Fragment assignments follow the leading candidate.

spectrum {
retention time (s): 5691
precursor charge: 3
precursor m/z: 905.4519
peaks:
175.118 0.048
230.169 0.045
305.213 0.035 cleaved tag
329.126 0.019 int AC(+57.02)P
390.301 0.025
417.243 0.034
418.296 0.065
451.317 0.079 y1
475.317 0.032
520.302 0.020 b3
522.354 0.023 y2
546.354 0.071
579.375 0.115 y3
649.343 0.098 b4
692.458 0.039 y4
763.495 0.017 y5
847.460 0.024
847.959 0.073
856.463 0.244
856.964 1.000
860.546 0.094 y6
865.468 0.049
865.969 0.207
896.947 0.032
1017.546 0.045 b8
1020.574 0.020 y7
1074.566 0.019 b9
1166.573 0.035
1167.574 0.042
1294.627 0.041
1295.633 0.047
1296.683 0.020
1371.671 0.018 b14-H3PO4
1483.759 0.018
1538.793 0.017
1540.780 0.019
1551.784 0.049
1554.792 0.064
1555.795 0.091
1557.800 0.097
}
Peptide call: (+304.21)-SGAEPSALGGGGGS(+79.97)PGAC(+57.02)PALGAK(+304.21) (99%)
PTMs: a TMTpro tag on the N-terminus, phosphorylation on S14, carbamidomethylation on C18 and a TMTpro tag on K24
Theoretical neutral mass: 2713.3392 Da
Matched intensity: 20%
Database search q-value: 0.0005
Precursor neutral mass: 2713.334 Da
Residues whose order the peaks leave open: S1-A3, P5-L8, G10-A17

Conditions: TMT-labelled peptides enriched for phosphopeptides (pS/pT/pY), fractionated, analysed by LC-MS with a 180 min gradient. Sample conditions: fraction: 1. The protein sample was treated with trypsin for digestion. Ion dissociation was performed by HCD.